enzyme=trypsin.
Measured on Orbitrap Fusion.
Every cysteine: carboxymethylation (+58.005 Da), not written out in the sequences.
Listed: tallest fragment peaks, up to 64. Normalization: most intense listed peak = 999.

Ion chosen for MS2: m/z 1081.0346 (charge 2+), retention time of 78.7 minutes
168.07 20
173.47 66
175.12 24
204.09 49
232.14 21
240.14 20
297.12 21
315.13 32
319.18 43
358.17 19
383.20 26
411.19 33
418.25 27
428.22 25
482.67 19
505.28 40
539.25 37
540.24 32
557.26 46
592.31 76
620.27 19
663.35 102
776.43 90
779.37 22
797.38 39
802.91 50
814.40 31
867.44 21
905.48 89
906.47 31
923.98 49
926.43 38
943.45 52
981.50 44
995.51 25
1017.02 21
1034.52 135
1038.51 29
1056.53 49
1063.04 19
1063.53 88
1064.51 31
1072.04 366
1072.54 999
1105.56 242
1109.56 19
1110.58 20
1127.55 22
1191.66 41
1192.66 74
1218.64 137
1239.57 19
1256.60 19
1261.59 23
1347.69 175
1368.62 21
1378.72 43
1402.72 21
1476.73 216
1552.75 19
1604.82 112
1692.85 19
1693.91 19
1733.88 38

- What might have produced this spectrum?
  QADLEKEELAEELASSVSGR (almost certain)

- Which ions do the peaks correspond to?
  175.12 y_1, 232.14 y_2, 297.12 b_3-H2O, 315.13 b_3, 319.18 y_3, 358.17 internal-DLE, 411.19 b_4-NH3, 418.25 y_4, 428.22 b_4, 505.28 y_5, 539.25 b_5-H2O, 540.24 b_5-NH3, 557.26 b_5, 592.31 y_6, 663.35 y_7, 776.43 y_8, 797.38 b_7-NH3, 802.91 y_15 2+, 814.40 b_7, 867.44 y_16 2+, 905.48 y_9, 923.98 y_17 2+, 926.43 b_8-NH3, 943.45 b_8, 981.50 y_18 2+, 1017.02 y_19 2+, 1034.52 y_10, 1038.51 b_9-H2O, 1056.53 b_9, 1072.04 p-H2O 2+, 1072.54 p-NH3 2+, 1105.56 y_11, 1109.56 b_10-H2O, 1127.55 b_10, 1218.64 y_12, 1239.57 b_11-NH3, 1256.60 b_11, 1347.69 y_13, 1368.62 b_12-NH3, 1476.73 y_14, 1552.75 b_14-NH3, 1604.82 y_15, 1733.88 y_16

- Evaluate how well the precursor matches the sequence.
  The error is 0.0 ppm relative to the theoretical m/z of 1081.0346.

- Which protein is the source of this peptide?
  Myosin-11 (A0A480XQF0), residues 1735 to 1754; the same sequence is also encoded elsewhere (other genes: 19).

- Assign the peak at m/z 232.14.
  m/z 232.14 is y_2: the last 2 residues (GR), charge 1+.

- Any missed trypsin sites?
  Missed after K6; count 1.